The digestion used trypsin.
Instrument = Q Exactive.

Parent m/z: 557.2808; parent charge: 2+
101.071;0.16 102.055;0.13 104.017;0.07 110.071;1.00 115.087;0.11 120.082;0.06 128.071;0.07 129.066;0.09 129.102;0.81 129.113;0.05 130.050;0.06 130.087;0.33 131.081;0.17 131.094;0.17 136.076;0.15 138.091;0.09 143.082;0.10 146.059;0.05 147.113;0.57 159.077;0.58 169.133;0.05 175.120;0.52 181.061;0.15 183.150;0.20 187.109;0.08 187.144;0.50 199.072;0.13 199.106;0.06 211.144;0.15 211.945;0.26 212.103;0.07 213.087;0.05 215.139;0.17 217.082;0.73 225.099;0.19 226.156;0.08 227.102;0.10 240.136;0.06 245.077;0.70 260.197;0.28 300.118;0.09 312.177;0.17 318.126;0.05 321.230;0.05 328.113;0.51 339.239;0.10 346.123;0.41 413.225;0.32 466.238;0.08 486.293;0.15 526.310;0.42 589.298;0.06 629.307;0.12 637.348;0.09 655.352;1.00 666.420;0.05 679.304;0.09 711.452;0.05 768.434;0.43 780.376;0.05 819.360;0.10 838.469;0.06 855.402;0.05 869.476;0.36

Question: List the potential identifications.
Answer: {"DETIELTHR": "99%"}

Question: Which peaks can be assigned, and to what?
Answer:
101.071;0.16[unknown] 102.055;0.13[imm. E] 104.017;0.07[unknown] 110.071;1.00[imm. H] 115.087;0.11[unknown] 120.082;0.06[unknown] 128.071;0.07[unknown] 129.066;0.09[unknown] 129.102;0.81[unknown] 129.113;0.05[imm. R] 130.050;0.06[unknown] 130.087;0.33[unknown] 131.081;0.17[unknown] 131.094;0.17[unknown] 136.076;0.15[unknown] 138.091;0.09[unknown] 143.082;0.10[unknown] 146.059;0.05[unknown] 147.113;0.57[unknown] 159.077;0.58[unknown] 169.133;0.05[unknown] 175.120;0.52[y1] 181.061;0.15[unknown] 183.150;0.20[unknown] 187.109;0.08[unknown] 187.144;0.50[int. TI-CO] 199.072;0.13[unknown] 199.106;0.06[unknown] 211.144;0.15[unknown] 211.945;0.26[unknown] 212.103;0.07[unknown] 213.087;0.05[unknown] 215.139;0.17[int. TI] 217.082;0.73[a2] 225.099;0.19[unknown] 226.156;0.08[unknown] 227.102;0.10[unknown] 240.136;0.06[unknown] 245.077;0.70[b2] 260.197;0.28[unknown] 300.118;0.09[unknown] 312.177;0.17[y2] 318.126;0.05[a3] 321.230;0.05[unknown] 328.113;0.51[b3-H2O] 339.239;0.10[unknown] 346.123;0.41[b3] 413.225;0.32[y3] 466.238;0.08[unknown] 486.293;0.15[unknown] 526.310;0.42[y4] 589.298;0.06[unknown] 629.307;0.12[unknown] 637.348;0.09[y5-H2O] 655.352;1.00[y5] 666.420;0.05[unknown] 679.304;0.09[unknown] 711.452;0.05[unknown] 768.434;0.43[y6] 780.376;0.05[unknown] 819.360;0.10[unknown] 838.469;0.06[unknown] 855.402;0.05[unknown] 869.476;0.36[y7]

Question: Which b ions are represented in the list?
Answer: b2 and b3.

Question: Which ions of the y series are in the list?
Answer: y1, y2, y3, y4, y5, y6 and y7.